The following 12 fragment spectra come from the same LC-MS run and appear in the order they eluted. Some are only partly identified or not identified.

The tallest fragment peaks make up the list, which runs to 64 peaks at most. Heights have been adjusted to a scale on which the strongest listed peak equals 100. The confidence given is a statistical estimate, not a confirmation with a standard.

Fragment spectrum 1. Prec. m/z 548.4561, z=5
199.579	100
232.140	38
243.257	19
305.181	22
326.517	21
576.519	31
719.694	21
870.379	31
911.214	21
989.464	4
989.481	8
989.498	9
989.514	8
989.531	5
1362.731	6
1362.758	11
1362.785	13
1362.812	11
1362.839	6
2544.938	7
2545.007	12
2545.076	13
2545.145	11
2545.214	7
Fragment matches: no assignments
Rank 1: no peptide assigned

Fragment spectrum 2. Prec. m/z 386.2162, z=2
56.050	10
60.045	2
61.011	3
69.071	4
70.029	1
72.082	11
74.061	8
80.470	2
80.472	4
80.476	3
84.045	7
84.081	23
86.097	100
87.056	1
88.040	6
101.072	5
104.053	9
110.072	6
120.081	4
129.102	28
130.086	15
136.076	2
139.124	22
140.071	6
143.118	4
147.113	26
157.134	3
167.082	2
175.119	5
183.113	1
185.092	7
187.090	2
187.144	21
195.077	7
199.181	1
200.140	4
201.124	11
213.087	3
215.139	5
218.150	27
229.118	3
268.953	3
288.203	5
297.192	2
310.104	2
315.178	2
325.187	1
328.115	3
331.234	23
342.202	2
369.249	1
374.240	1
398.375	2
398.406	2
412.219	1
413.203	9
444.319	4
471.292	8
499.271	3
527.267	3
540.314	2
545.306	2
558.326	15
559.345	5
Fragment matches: no assignments
Rank 1: no reliable match

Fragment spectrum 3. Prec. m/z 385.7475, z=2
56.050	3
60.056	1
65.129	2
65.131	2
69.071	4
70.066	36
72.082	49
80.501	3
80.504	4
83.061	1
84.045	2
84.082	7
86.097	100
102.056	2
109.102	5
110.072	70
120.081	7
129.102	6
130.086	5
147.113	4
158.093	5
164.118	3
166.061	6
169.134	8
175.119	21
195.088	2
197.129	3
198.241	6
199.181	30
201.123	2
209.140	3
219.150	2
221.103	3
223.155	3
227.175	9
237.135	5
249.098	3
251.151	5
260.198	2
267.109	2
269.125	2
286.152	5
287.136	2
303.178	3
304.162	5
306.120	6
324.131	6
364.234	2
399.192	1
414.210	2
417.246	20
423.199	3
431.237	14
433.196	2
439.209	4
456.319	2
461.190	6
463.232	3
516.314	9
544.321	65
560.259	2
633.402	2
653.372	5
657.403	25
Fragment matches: no assignments
Rank 1: none found
A peptide near this m/z would explain some peaks: VHGEHPVEHVIER (4+, m/z 385.20): y1+ at 175.119 | b2+ at 237.135 | y2+ at 304.162 | y3+ at 417.246 | b4+ at 423.199 | y4+ at 516.314 | b5+ at 560.259 | y5+ at 653.372

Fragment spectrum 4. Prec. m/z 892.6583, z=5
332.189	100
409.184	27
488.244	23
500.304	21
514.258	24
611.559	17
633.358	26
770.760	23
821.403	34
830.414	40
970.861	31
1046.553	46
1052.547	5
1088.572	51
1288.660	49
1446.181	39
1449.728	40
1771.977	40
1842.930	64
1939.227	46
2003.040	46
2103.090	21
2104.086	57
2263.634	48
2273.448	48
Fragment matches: no assignments
Rank 1: unknown

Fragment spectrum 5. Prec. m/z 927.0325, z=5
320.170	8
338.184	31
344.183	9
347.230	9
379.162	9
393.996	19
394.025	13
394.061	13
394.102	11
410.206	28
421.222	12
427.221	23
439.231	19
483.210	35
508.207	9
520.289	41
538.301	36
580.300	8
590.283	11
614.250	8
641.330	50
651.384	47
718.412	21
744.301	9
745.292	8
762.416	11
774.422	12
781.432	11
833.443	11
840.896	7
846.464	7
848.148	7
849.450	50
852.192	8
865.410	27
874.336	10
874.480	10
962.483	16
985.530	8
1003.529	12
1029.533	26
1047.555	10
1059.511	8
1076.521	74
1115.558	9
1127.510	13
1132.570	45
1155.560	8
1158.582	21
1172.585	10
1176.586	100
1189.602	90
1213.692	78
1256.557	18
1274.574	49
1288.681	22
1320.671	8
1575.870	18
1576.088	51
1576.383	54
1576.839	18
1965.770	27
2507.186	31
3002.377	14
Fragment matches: no assignments
Rank 1: not identified

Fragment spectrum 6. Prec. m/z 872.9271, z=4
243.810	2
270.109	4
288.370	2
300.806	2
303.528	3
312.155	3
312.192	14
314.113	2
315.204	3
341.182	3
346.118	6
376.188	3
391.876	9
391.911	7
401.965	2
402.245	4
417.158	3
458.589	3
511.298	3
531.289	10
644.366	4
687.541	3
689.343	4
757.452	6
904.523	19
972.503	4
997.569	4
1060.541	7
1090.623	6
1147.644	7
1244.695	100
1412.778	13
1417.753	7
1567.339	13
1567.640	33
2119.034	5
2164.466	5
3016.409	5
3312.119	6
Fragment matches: no assignments
Rank 1: no reliable match

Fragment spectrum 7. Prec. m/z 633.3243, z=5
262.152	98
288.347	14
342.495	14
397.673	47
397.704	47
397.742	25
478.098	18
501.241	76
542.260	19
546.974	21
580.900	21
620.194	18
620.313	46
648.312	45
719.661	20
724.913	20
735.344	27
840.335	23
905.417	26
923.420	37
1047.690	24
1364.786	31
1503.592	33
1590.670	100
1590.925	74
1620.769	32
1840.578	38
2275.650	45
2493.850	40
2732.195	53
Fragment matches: no assignments
Rank 1: no reliable match

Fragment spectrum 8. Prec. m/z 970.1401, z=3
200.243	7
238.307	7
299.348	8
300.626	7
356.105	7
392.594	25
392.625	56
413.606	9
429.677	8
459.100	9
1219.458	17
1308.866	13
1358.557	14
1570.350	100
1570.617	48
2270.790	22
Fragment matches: no assignments
Rank 1: not identified

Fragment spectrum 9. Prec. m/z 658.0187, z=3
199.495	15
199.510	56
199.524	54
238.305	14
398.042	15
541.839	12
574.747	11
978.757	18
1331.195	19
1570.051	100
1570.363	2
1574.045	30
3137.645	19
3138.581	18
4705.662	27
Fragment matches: no assignments
Rank 1: no confident match

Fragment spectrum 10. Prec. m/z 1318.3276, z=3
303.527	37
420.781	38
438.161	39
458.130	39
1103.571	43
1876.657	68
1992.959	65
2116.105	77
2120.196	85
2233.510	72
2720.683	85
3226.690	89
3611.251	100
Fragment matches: no assignments
Rank 1: none found

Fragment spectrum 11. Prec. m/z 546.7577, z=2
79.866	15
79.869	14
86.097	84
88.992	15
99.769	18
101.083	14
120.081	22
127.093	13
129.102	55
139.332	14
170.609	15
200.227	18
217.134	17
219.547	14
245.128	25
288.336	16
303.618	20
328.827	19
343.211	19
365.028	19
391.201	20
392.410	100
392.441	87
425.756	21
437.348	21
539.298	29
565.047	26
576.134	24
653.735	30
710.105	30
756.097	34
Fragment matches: no assignments
Rank 1: no confident match

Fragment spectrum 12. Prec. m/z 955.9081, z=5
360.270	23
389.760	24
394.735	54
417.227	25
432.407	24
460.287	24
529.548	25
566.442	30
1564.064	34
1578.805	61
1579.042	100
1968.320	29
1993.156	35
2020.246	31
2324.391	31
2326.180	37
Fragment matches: no assignments
Rank 1: no confident match

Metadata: The biological source of the sample is Schistosoma mansoni. Digested with trypsin.